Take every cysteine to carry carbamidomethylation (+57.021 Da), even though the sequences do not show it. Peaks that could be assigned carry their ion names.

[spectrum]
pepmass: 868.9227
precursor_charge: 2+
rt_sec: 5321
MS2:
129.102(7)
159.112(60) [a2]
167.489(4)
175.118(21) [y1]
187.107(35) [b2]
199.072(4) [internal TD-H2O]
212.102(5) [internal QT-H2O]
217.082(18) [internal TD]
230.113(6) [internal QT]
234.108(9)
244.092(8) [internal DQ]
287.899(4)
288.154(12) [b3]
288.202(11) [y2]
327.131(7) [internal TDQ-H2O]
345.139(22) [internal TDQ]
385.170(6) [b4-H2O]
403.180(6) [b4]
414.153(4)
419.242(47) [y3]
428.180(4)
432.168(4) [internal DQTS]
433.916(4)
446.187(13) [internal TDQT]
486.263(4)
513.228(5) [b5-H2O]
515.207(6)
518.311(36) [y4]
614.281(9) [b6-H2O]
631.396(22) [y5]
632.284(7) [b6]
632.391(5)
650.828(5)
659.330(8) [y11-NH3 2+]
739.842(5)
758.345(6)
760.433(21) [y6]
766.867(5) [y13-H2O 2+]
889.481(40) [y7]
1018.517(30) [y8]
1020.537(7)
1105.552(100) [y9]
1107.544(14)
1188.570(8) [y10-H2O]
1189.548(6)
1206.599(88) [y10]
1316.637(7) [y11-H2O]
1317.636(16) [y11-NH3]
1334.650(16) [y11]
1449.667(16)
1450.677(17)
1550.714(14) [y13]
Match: SVTDQTSEEEIVMIR (almost certain, 99%)
PTMs: none; Chemical formula: C71H121N19O29S; Mass error: +0.6 ppm; Explained intensity: 85%; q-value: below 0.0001; Protein: Stage III sporulation protein AG (BATR1942_10500, A0ABN3ZBX1); Residues: 155-169; Species: Bacillus atrophaeus; Order not fixed by the main ion series: S1-V2

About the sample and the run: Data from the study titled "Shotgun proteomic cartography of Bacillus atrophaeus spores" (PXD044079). Material from Bacillus atrophaeus ATCC 9372 was analysed. Conditions of this sample: strain: ATCC 9372; material: spores; extract: SDS-PAGE single band, trypsin digest. Digestion: trypsin. The mass spectrometer used for acquisition was Q Exactive HF.